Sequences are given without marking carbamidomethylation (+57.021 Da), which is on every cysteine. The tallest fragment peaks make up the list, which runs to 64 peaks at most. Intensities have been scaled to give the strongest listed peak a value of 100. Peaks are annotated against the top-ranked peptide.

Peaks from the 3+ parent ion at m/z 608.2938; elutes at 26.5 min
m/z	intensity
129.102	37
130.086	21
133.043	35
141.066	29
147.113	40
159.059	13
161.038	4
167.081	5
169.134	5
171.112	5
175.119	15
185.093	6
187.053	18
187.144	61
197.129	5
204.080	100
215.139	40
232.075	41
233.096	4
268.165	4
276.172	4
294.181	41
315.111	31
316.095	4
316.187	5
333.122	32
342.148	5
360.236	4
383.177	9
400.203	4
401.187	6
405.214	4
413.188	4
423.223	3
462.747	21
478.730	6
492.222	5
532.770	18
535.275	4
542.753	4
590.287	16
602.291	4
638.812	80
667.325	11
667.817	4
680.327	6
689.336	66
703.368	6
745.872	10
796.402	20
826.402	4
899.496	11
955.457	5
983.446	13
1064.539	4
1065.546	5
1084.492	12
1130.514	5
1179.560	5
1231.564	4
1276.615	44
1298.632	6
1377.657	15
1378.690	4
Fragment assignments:
y1: 147.113
y2: 294.181
y3: 423.223
y8: 1064.539
y8++: 532.770
y9: 1179.560
y9++: 590.287
y10: 1276.615
y10++: 638.812
y11: 1377.657
y11++: 689.336
y12++: 745.872
y13++: 796.402
b2: 232.075
b3: 333.122
y1-H2O: 129.102
y1-NH3: 130.086
y2-H2O: 276.172
y3-H2O: 405.214
y11-H2O++: 680.327
b3-H2O: 315.111
a1: 133.043
a2: 204.080
prec-H2O+++: 602.291
int. TI-CO: 187.144
int. TI-H2O: 197.129
int. TI: 215.139
int. TIT: 316.187
y8 13C: 1065.546
Peptide call: CATITPDEQRVEEFK 99%
Molecular formula: C77H123N21O28S
Theoretical neutral mass: 1821.8567 Da
Explained intensity: 75%
Species: Caulobacter vibrioides
Observed mass: 1821.860 Da

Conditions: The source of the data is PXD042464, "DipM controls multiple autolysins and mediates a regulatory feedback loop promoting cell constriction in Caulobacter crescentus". Sampled organism(s): Caulobacter vibrioides. Experimental condition: strain: NA1000 derivative; material: cells; extract: anti-FLAG co-immunoprecipitation after formaldehyde crosslinking. Digestion was done with trypsin. Tandem mass spectra were obtained on Q Exactive Plus by means of HCD fragmentation.